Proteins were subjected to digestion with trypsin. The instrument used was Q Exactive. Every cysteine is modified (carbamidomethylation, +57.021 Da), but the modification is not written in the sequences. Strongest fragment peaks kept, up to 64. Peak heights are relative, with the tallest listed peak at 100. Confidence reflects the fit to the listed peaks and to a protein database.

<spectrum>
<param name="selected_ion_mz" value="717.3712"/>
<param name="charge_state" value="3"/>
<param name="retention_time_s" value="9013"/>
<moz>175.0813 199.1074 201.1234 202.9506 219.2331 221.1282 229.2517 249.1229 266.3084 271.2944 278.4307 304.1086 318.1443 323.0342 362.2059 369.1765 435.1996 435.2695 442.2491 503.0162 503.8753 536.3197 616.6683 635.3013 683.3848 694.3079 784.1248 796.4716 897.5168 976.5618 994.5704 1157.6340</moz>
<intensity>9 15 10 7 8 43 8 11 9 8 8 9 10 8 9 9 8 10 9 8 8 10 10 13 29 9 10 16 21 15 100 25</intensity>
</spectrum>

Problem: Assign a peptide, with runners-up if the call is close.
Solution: TFSLADVCVYPTIFTIFR
P(correct): 0.99

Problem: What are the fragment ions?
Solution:
| m/z | ion |
|---|---|
| 199.1074 | int(PT) |
| 201.1234 | int(SL) |
| 221.1282 | a2 |
| 249.1229 | b2 |
| 318.1443 | b3-18 |
| 362.2059 | int(TIF) |
| 435.2695 | y3 |
| 536.3197 | y4 |
| 635.3013 | b6 |
| 683.3848 | y5 |
| 796.4716 | y6 |
| 897.5168 | y7 |
| 976.5618 | y8-18 |
| 994.5704 | y8 |
| 1157.6340 | y9 |

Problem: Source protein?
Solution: Glutathione S-transferase rho (LOC115579343, A0A671U273), residues 234 to 251.

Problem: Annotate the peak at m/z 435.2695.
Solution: The peak at m/z 435.2695 is the ion y3, which here means the last 3 residues (IFR), charge 1+.

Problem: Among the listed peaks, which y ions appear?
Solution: y3, y4, y5, y6, y7, y8 and y9.

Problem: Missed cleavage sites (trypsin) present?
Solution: It has none.